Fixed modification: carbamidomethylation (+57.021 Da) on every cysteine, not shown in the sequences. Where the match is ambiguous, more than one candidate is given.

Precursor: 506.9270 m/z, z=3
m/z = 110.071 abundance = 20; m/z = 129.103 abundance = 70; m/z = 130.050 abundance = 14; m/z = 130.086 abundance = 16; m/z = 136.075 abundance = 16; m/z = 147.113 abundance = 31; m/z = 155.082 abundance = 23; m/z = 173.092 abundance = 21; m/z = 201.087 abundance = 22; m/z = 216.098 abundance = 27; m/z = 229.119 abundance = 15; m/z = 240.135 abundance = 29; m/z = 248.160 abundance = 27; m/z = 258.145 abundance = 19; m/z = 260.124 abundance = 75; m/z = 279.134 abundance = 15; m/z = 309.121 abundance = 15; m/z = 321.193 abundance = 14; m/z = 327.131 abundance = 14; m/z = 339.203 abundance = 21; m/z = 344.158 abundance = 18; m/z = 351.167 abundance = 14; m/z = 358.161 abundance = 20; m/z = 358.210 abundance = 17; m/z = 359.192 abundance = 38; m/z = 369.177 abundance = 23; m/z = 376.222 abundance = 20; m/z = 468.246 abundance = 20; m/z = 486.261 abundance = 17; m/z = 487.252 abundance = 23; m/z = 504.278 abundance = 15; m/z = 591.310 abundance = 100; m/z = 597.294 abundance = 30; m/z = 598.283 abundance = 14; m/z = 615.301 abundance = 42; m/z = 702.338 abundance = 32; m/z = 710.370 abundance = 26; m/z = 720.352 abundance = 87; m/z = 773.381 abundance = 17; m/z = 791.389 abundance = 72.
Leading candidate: EKVEEIAESQQTK
Match confidence: very strong, 99%
Calculated mass: 1517.7573 Da; Protein match: Ran binding protein-1 (RanBP1, Q94K24); Protein positions: 159-171
Fragment annotation: 591.31 = y5, 720.35 = y6, 791.39 = y7, 129.10 = y1-H2O, 615.30 = b5, 359.19 = y3-NH3, 702.34 = y6-H2O, 147.11 = y1, 597.29 = b5-H2O, 240.14 = b2-H2O, 248.16 = y2, 216.10 = internal SQ, 710.37 = b6-H2O, 487.25 = y4-NH3, 201.09 = internal AE, 339.20 = b3-H2O, 173.09 = internal AE-CO, 468.25 = b4-H2O, 358.16 = internal VEE, 376.22 = y3, 258.15 = b2, 344.16 = internal SQQ, 486.26 = b4, 358.21 = y3-H2O, 773.38 = y7-H2O, 130.09 = y1-NH3, 229.12 = internal VE, 504.28 = y4

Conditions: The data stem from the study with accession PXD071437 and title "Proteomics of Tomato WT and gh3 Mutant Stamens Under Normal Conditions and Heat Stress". The analysed material came from Solanum lycopersicum. Stamens ground, lysed in SDT buffer, FASP tryptic digestion, nano-UPLC coupled to Q Exactive Plus orbitrap mass spectrometer. Proteolytic enzyme: trypsin.